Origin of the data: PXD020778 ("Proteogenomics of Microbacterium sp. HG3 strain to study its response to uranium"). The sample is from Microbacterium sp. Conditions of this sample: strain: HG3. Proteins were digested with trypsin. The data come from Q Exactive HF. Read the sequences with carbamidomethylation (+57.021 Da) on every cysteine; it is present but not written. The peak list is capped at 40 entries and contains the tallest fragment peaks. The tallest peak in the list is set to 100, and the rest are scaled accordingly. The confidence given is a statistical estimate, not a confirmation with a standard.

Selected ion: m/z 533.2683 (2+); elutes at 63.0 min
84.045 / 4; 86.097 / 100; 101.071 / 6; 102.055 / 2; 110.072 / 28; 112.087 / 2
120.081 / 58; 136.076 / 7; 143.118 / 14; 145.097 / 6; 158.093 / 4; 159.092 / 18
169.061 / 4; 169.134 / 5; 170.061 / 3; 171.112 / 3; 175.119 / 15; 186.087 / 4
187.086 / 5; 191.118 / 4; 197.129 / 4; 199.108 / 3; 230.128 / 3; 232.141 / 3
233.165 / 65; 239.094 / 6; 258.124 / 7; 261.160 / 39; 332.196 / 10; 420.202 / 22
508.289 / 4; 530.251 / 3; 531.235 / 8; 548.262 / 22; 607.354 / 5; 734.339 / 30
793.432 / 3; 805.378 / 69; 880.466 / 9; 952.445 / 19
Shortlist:
1. IFAWQGMGR: 0.99
Modified residues: none | Monoisotopic mass: 1064.5226 Da | Mass error: -0.5 ppm | Matched intensity: 81% | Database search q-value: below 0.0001 | Observed mass: 1064.522 Da | Order not fixed by the main ion series: G6-M7
Ion assignments: 175.119: y1 | 232.141: y2 | 420.202: y4 | 548.262: y5 | 734.339: y6 | 805.378: y7 | 952.445: y8 | 261.160: b2 | 332.196: b3 | 158.093: y1-NH3 | 531.235: y5-NH3 | 233.165: a2 | 186.087: int QG | 230.128: int AW-CO | 258.124: int AW | 84.045: Imm-Q-NH3 | 86.097: Imm-L/I | 101.071: Imm-Q | 112.087: Imm-R-NH3 | 120.081: Imm-F | 159.092: Imm-W